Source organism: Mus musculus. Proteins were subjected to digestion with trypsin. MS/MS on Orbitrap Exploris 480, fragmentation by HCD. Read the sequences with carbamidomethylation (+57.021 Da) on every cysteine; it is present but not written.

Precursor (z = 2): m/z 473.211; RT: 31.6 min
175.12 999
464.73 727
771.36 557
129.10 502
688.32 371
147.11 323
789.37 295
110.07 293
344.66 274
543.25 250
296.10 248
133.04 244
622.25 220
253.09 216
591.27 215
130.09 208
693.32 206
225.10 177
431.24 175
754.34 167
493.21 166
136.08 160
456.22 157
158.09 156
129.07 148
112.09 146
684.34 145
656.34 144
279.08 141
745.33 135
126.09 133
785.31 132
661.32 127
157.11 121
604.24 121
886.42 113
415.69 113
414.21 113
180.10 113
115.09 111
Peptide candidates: {"GAEPCGGAAR": "99%"}
Calculated monoisotopic mass: 944.4134 Da
Cleavages seen: 5 of 9
Source protein: Ubiquitin-conjugating enzyme E2 C (Ube2c, Q9D1C1)
Residues whose order the peaks leave open: G1-A2, G6-A9
Fragment assignments:
m/z 175.12: y1
m/z 688.32: y7
m/z 344.66: y7²⁺
m/z 133.04: C(cam) immonium
m/z 591.27: y6
m/z 431.24: y5
m/z 158.09: y1-NH3
m/z 129.07: b2
m/z 112.09: R-NH3 immonium
m/z 157.11: y1-H2O
m/z 414.21: y5-NH3